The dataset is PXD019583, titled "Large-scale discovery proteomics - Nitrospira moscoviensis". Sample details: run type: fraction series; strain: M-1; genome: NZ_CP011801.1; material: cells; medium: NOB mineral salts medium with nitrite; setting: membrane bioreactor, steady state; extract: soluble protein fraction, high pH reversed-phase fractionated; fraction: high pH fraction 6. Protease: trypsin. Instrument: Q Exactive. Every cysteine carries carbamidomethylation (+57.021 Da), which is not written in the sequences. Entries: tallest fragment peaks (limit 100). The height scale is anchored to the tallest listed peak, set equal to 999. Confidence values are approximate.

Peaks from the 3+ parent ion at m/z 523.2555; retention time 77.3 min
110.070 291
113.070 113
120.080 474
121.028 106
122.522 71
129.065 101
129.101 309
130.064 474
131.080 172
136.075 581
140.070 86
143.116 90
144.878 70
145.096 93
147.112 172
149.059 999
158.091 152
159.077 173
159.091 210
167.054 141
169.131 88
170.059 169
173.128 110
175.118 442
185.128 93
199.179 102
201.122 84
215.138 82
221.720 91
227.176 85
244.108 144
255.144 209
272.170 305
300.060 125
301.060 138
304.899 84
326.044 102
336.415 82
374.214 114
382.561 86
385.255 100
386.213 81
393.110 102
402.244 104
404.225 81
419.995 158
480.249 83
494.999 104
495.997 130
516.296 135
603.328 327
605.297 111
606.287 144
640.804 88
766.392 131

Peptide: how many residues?
Residues: 14.

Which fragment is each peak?
* 175.118 = y(1)
* 272.170 = y(2)
* 385.255 = y(3)
* 516.296 = y(4)
* 603.328 = y(5)
* 766.392 = y(6)
* 159.077 = b(2)
* 158.091 = y(1)-17
* 255.144 = y(2)-17
* 131.080 = a(2)
* 136.075 = immonium Y
* 159.091 = immonium W

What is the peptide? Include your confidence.
GTGWVTAEYSMLPR
How sure: 99%
Not ruled out: none

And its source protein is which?
Ribonuclease PH (rph, A0A0K2GCU8), residues 62 to 75.